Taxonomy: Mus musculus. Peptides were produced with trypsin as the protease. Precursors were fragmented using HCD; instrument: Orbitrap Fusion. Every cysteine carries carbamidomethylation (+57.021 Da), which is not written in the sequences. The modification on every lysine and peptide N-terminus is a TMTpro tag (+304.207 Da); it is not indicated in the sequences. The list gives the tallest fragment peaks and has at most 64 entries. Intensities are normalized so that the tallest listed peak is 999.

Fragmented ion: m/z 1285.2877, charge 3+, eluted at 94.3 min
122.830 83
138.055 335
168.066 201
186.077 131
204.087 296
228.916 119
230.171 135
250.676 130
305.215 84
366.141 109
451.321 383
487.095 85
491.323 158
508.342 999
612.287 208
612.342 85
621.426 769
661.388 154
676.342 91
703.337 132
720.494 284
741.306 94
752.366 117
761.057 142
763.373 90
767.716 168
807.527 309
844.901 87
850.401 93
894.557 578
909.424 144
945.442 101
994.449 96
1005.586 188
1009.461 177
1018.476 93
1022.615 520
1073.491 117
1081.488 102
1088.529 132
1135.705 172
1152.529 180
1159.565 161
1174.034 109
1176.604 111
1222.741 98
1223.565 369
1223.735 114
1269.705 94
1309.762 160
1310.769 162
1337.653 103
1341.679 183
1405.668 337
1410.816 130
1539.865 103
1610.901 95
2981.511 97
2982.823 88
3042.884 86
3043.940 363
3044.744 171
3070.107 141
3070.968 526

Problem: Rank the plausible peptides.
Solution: M(+15.99)SHSSSGSAALS(+79.97)PGEEAEQAETSSIQSSVLGK
Confidence: 99%

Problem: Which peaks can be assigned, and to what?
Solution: 508.342 -> y2+, 621.426 -> y3+, 894.557 -> y6+, 1022.615 -> y7+, 451.321 -> y1+, 1223.565 -> b10+, 1405.668 -> b12-H3PO4+, 807.527 -> y5+, 720.494 -> y4+, 612.287 -> b10++, 1005.586 -> y7-NH3+, 1152.529 -> b9+, 1009.461 -> b18-H3PO4++, 1135.705 -> y8+, 1310.769 -> y10+ isotope, 1159.565 -> b10-CH4SO+, 1309.762 -> y10+, 909.424 -> b16-H3PO4++, 1088.529 -> b9-CH4SO+, 703.337 -> b12-H3PO4++, 1410.816 -> y11+, 1073.491 -> b19-H3PO4++, 1223.735 -> y9+ isotope, 1539.865 -> y12+, 1081.488 -> b8+, 1222.741 -> y9+, 994.449 -> b7+, 1610.901 -> y13+, 850.401 -> b5+, 676.342 -> b3+, 763.373 -> b4+, 844.901 -> b15-H3PO4++, 612.342 -> b3-CH4SO+, 305.215 -> whole tag

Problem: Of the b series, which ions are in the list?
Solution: b3, b4, b5, b7, b8, b9 and b10.